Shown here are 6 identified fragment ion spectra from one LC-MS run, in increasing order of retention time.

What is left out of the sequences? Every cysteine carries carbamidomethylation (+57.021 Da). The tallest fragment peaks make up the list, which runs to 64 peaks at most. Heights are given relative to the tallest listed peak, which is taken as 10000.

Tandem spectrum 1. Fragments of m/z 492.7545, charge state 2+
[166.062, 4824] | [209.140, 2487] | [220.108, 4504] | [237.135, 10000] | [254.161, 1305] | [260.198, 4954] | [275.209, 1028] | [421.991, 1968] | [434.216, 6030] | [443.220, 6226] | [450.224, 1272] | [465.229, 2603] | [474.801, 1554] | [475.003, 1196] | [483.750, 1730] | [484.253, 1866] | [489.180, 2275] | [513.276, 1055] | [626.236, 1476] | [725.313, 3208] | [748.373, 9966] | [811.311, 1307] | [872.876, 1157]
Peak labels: 209.140 = a2, 237.135 = b2, 260.198 = y2, 434.216 = y7-H2O++, 443.220 = y7++, 483.750 = prec-H2O++, 484.253 = prec-H2O++ isotope, 489.180 = int TEEE, 725.313 = b6, 748.373 = y6
Potential peptides:
1. VHTEEEIK | high

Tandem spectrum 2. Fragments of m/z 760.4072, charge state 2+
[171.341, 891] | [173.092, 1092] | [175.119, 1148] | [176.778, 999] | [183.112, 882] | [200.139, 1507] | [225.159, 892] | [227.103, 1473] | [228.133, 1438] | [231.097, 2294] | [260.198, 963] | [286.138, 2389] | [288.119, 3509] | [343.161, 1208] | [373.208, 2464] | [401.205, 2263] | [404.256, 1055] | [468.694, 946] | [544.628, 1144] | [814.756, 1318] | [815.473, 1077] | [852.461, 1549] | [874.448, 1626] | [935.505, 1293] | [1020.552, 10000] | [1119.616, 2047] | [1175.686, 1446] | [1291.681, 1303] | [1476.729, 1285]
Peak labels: 227.103 = int PE, 231.097 = b2, 260.198 = y2, 288.119 = b3, 373.208 = a4, 401.205 = b4, 852.461 = y8, 1020.552 = y10, 1119.616 = y11
Potential peptides:
1. TEGIVPAPESAHAIK | high

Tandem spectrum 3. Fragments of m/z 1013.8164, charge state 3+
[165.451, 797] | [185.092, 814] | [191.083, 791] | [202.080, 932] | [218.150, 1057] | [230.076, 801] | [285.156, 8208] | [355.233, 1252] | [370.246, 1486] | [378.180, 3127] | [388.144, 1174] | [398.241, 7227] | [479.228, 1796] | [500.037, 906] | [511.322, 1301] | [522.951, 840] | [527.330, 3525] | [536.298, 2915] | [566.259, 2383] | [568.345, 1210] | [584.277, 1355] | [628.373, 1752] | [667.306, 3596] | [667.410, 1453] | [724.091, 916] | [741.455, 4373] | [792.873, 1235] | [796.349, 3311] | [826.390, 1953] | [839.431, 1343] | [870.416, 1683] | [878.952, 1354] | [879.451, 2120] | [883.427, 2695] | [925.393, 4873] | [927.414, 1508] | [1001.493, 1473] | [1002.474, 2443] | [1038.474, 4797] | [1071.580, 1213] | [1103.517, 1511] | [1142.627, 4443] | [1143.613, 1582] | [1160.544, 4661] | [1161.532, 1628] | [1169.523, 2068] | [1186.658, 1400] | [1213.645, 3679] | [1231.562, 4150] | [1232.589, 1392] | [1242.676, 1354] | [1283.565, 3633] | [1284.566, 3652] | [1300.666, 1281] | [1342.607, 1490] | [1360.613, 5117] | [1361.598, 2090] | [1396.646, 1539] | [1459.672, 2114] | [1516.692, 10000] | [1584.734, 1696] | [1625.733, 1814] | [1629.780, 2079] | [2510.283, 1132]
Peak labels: 202.080 = int SN, 218.150 = y2, 230.076 = int ND, 378.180 = y3, 388.144 = int ASND, 479.228 = y4, 527.330 = b5, 536.298 = b11++, 566.259 = y5, 628.373 = b6, 667.306 = y6, 741.455 = b7, 796.349 = y7, 870.416 = b18-NH3++, 878.952 = b18++, 879.451 = b18++ isotope, 925.393 = y8, 1001.493 = b20++, 1038.474 = y9, 1071.580 = b11, 1142.627 = b12, 1169.523 = y10, 1213.645 = b13, 1283.565 = y11, 1284.566 = y11 isotope, 1300.666 = b14, 1396.646 = y12, 1625.733 = y14
Potential peptides:
1. RGITVTLGTDGAASNDNLNMLEETSTCAK | very high

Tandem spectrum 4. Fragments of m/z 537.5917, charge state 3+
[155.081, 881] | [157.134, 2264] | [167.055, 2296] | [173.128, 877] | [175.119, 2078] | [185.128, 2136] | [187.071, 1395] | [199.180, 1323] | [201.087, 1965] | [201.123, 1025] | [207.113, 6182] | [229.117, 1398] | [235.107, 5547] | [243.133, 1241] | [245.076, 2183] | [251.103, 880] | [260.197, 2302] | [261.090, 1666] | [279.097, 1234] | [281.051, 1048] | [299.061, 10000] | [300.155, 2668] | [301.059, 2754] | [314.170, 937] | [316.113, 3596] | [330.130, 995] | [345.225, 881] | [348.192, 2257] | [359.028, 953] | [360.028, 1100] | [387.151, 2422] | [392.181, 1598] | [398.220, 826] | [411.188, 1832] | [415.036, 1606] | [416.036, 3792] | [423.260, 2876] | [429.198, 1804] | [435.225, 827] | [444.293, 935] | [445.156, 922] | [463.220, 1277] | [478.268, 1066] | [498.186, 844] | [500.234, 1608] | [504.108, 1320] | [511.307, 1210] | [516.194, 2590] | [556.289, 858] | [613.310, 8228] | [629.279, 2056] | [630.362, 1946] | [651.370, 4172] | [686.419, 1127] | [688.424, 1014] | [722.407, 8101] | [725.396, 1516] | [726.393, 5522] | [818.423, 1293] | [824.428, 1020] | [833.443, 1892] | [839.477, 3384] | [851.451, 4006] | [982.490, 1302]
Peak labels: 157.134 = a2, 185.128 = b2, 260.197 = y2, 300.155 = b3, 314.170 = int EAI, 316.113 = int ADE, 330.130 = int EAE, 387.151 = int ADEA, 392.181 = int IDY, 411.188 = b4-H2O, 423.260 = y3, 429.198 = b4, 445.156 = int DEAE, 463.220 = int AIDY, 500.234 = b5, 629.279 = b6, 651.370 = y5, 722.407 = y6, 833.443 = y7-H2O, 851.451 = y7, 982.490 = y8
Potential peptides:
1. IADEAEMEAIDYLK | very high

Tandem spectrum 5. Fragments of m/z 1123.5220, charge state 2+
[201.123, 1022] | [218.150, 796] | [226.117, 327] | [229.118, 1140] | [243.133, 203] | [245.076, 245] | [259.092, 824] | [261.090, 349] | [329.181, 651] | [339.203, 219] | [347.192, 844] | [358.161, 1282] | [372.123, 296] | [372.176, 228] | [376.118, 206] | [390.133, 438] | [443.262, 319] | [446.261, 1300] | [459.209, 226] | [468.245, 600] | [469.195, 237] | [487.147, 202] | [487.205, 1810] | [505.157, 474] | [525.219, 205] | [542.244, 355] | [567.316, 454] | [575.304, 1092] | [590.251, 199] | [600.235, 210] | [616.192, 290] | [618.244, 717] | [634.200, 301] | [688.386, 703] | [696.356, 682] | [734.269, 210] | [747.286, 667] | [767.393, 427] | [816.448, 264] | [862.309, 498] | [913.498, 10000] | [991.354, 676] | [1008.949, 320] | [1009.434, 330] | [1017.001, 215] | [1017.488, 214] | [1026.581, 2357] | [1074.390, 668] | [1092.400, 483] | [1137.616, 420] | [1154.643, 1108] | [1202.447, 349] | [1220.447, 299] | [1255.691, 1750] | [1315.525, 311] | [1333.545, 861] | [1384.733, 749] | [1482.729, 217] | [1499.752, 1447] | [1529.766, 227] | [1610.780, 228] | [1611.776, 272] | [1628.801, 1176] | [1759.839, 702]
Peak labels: 201.123 = a2, 218.150 = y2, 226.117 = int PQ, 229.118 = b2, 243.133 = int LE, 245.076 = int ED, 259.092 = int EE, 261.090 = int EM, 329.181 = y3-H2O, 339.203 = int QLP, 347.192 = y3, 358.161 = b3, 372.123 = int EEM-H2O, 372.176 = int LEE, 376.118 = int MED, 390.133 = int EEM, 446.261 = y4, 459.209 = a4, 468.245 = int PQLE, 469.195 = b4-H2O, 487.205 = b4, 505.157 = int EMED, 567.316 = int PQLEV, 575.304 = y5, 590.251 = a5, 600.235 = b5-H2O, 618.244 = b5, 688.386 = y6, 696.356 = int PQLEVE, 747.286 = b6, 816.448 = y7, 862.309 = b7, 913.498 = y8, 991.354 = b8, 1026.581 = y9, 1074.390 = b9-H2O, 1092.400 = b9, 1137.616 = y10-NH3, 1154.643 = y10, 1202.447 = b10-H2O, 1255.691 = y11, 1315.525 = b11-H2O, 1333.545 = b11, 1384.733 = y12, 1482.729 = y13-NH3, 1499.752 = y13, 1610.780 = y14-H2O, 1611.776 = y14-NH3, 1628.801 = y14, 1759.839 = y15
Potential peptides:
1. DLEEMEDETQLPQLEVEAK | very high

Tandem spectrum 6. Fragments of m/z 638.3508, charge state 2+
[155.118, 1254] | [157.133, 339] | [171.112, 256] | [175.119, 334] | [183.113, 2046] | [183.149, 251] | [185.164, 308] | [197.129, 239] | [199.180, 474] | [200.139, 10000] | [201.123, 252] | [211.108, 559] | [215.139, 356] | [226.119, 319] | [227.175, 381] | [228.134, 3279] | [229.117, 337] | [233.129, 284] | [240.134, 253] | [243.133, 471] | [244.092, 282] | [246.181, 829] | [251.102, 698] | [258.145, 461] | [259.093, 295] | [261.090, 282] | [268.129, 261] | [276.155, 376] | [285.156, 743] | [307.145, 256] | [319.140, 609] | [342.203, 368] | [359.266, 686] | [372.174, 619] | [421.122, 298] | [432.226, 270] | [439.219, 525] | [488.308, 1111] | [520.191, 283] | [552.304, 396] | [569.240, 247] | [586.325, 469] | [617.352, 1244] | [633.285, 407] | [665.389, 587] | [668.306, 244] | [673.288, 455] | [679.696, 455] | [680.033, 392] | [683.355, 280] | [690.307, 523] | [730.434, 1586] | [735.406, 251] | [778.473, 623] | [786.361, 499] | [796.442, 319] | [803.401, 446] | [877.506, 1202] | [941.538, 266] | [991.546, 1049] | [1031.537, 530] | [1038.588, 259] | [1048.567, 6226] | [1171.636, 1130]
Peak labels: 171.112 = int LG, 200.139 = a2, 211.108 = b2-NH3, 215.139 = int LE-CO, 228.134 = b2, 243.133 = int LE, 246.181 = y2, 259.093 = int EE, 268.129 = b3-NH3, 285.156 = b3, 319.140 = int GNF, 342.203 = int EIV, 359.266 = y3, 372.174 = int LEE, 432.226 = int LGNF, 488.308 = y4, 617.352 = y5, 730.434 = y6, 877.506 = y7, 991.546 = y8, 1031.537 = y9-NH3, 1048.567 = y9
Potential peptides:
1. NLGNFLEEIVK | very high
Probably mixed in: MECVLENPYILIYEK, charge 3, m/z 638.65; its peaks: 261.090 = b2, 276.155 = y2, 421.122 = b3, 439.219 = y3, 520.191 = b4, 552.304 = y4, 665.389 = y5, 778.473 = y6, 941.538 = y7, 1038.588 = y8

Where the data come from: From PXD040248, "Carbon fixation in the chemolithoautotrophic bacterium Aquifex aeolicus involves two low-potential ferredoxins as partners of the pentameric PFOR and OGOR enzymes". Species of origin: Aquifex aeolicus. Sample conditions: strain: VF5; material: cells; medium: SME mineral medium with thiosulfate under H2/CO2; time: late exponential phase; extract: total protein extract (5% SDS), S-Trap digestion. The digest was prepared with trypsin. Spectra from Q Exactive, fragmentation method HCD.